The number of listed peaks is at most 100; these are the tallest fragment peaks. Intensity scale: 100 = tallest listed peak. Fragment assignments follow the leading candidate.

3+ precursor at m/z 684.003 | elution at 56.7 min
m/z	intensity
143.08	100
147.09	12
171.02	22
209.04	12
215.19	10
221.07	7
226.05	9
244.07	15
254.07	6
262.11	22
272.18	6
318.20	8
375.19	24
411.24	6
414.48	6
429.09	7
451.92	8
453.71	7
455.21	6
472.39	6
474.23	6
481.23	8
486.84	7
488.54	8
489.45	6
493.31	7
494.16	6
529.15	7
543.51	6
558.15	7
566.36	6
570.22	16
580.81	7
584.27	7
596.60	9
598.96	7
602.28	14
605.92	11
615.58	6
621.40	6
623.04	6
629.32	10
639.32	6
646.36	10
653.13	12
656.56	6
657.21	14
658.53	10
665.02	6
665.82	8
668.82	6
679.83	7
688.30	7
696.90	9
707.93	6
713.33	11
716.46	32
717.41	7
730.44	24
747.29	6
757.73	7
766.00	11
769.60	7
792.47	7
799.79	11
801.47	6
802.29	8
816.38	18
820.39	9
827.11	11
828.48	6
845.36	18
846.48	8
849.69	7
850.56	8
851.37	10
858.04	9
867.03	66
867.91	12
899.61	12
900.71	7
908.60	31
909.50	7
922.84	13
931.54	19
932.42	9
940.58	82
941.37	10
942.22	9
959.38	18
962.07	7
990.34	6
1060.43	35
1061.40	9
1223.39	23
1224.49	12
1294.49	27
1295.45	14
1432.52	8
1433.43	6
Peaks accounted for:
143.08	a2
147.09	y1
171.02	b2
244.07	y2-H2O
262.11	y2
318.20	b3
375.19	y3
584.27	y5-H2O
602.28	y5
713.33	y6-NH3
716.46	y12++
730.44	y6
766.00	y13++
816.38	y14++
845.36	y7
846.48	y7 isotope
858.04	y15-H2O++
867.03	y15++
931.54	y16-H2O++
940.58	y16++
959.38	y8
990.34	b9
1060.43	y9
1061.40	y9 isotope
1223.39	y10
1224.49	y10 isotope
1294.49	y11
1295.45	y11 isotope
Top candidate: GLM[Oxidation]TTVHAYTNDQNILDK (confidence 0.99)
Elemental formula: C87H140N24O31S
Calculated mass: 2048.9837 Da
Intensity explained: 53%
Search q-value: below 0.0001
Protein match: Glyceraldehyde-3-phosphate dehydrogenase (gap, D6GSK9)
Residues: 177-194
Protein's organism: Filifactor alocis
Neutral mass: 2048.987 Da
Residues the ladder does not order: G1-L2, N14-I15

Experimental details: The sample material stems from Filifactor alocis. The study compares the whole proteomes of a Filifactor alocis reference strain and nine clinical oral isolates by label-free quantification, in triplicate cultures per strain. Strains carrying the RTX toxin gene ftxA are compared with strains lacking it. Sample conditions: material: cells; medium: fastidious anaerobe agar; time: 3 days; extract: tryptic digest (PreOmics iST). The proteins were cleaved with trypsin. The mass spectrometer used was Orbitrap Fusion, with HCD as the fragmentation method. Expect fragment mass errors of up to 0.5 m/z.